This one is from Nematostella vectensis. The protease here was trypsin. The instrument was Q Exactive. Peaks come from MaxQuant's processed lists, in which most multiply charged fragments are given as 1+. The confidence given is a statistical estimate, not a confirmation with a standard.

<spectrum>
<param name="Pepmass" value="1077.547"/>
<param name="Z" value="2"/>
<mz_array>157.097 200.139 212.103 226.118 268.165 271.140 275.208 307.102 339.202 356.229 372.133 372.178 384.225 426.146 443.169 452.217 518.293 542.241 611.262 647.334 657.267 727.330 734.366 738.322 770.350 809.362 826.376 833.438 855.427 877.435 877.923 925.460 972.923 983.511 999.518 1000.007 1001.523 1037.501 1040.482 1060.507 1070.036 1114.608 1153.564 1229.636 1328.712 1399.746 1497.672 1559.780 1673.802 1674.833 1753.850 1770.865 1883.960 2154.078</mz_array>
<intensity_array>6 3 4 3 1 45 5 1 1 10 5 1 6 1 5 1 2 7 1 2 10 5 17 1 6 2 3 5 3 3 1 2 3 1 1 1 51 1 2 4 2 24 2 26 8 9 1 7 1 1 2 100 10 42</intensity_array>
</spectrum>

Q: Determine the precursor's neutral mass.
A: The m/z less the proton mass (1.00728), all multiplied by 2, is 2153.079 Da.

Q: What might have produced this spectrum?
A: GVNLPNC(cam)AVDLPAVSEQDKK
Certainty: secure, 99%

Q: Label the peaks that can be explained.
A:
275.208,y2+
518.293,y4+
647.334,y5+
734.366,y6+
833.438,y7+
1001.523,y9+
1114.608,y10+
1229.636,y11+
1328.712,y12+
1399.746,y13+
1559.780,y14+
1673.802,y15+
1770.865,y16+
1883.960,y17+
157.097,b2+
271.140,b3+
384.225,b4+
826.376,b8+
925.460,b9+
1040.482,b10+
1153.564,b11+
983.511,y9-H2O+
1753.850,y16-NH3+
877.435,y16-NH3++
738.322,b7-NH3+
809.362,b8-NH3+
356.229,a4+
2154.078,precursor+
212.103,internal PN
268.165,internal PAV
372.133,internal PNC(cam)
443.169,internal PNC(cam)A
542.241,internal PNC(cam)AV
657.267,internal PNC(cam)AVD

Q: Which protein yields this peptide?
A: Pyruvate kinase (NEMVEDRAFT_v1g157664, A7RER9), residues 203 to 222.

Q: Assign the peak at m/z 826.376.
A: m/z 826.376, ion b8+, the first 8 residues (GVNLPNCA), charge 1+.

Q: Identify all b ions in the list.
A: b2, b3, b4, b8, b9, b10 and b11.

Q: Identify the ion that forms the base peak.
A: The peak at m/z 1770.865 belongs to y16+, i.e. the last 16 residues (PNCAVDLPAVSEQDKK), charge 1+.